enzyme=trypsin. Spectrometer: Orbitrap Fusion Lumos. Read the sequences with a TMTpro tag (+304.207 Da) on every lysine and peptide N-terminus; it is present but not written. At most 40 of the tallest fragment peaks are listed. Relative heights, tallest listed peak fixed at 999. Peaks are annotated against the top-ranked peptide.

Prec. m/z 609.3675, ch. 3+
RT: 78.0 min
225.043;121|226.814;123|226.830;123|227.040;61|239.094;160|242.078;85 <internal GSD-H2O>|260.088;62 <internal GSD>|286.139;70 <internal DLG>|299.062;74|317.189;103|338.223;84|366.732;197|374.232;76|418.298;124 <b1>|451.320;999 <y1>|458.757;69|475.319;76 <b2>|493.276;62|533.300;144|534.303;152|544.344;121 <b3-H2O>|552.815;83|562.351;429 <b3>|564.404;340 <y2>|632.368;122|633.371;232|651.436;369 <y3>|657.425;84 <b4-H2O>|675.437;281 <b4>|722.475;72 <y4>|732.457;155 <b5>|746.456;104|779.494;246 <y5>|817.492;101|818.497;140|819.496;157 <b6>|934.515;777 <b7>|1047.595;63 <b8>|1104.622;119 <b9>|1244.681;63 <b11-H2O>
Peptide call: LGSIGSDLGASIK
ID confidence: high, 99%
Lower-ranked matches: none close
Mods: only the fixed ones
Elemental formula: C68[13C]14H142N16[15N]4O25
Explained intensity: 67%
Cleavages seen: 12 of 12
Observed mass: 1825.081 Da